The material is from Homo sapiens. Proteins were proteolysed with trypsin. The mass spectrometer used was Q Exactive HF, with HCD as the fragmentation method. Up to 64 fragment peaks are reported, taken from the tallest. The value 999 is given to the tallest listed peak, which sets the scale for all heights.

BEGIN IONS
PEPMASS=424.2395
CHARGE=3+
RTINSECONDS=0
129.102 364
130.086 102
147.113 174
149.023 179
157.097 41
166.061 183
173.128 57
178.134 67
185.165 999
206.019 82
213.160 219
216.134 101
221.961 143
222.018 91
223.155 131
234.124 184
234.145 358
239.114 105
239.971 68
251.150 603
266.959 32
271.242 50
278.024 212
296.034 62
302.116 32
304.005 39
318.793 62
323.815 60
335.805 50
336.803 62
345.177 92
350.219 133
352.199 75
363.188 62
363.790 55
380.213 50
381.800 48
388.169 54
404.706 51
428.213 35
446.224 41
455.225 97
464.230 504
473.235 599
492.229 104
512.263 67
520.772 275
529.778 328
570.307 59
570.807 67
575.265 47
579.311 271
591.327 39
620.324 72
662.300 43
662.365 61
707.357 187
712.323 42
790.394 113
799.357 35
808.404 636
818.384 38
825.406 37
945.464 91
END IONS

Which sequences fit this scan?
LVLHTSKEESK
How sure: 0.99

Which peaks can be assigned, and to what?
185.165: a2; 808.404: y7; 251.150: int LH; 473.235: y8++; 464.230: y8-H2O++; 129.102: y1-H2O; 234.145: y2; 529.778: y9++; 520.772: y9-H2O++; 579.311: y10++; 213.160: b2; 707.357: y6; 147.113: y1; 350.219: int VLH; 223.155: int LH-CO; 790.394: y7-H2O; 239.114: int HT; 492.229: y4; 130.086: y1-NH3; 216.134: y2-H2O; 345.177: y3-H2O; 945.464: y8; 352.199: int LHT; 620.324: y5; 570.807: y10-H2O++ iso1; 363.188: y3; 570.307: y10-H2O++; 404.706: y7++; 446.224: int TSKE

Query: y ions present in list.
y1, y2, y3, y4, y5, y6, y7, y8, y9 and y10.